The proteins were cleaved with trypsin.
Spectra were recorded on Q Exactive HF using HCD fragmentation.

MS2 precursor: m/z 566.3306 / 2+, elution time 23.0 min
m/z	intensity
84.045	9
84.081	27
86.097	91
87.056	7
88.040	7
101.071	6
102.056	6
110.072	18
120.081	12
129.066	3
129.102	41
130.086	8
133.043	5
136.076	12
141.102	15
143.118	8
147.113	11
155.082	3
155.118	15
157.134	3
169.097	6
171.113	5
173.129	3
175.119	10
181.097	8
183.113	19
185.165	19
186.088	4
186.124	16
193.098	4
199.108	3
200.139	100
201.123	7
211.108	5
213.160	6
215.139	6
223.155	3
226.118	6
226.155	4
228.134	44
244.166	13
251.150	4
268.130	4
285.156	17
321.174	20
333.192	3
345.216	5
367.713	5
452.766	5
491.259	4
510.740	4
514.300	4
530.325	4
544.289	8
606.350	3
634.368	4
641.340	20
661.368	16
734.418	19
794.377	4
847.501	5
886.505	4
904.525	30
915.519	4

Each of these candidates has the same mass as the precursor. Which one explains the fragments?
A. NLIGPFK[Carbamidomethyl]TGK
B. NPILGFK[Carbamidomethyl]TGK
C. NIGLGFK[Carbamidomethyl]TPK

NIGLGFK[Carbamidomethyl]TPK, candidate C.

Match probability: 0.90
Ions assigned: 84.081 is imm K-NH3, 86.097 is imm L/I, 87.056 is a1, 120.081 is imm F, 129.102 is y1-H2O, 130.086 is y1-NH3, 143.118 is internal IG-CO, 147.113 is y1, 171.113 is internal IG, 181.097 is internal TP-H2O, 199.108 is internal TP, 200.139 is a2, 211.108 is b2-NH3, 226.155 is y2-H2O, 228.134 is b2, 244.166 is y2, 268.130 is b3-NH3, 285.156 is b3, 333.192 is internal FK[Carbamidomethyl], 345.216 is y3, 367.713 is y6^2+, 452.766 is y8^2+, 491.259 is internal GFK[Carbamidomethyl]T, 530.325 is y4, 734.418 is y6, 847.501 is y7, 904.525 is y8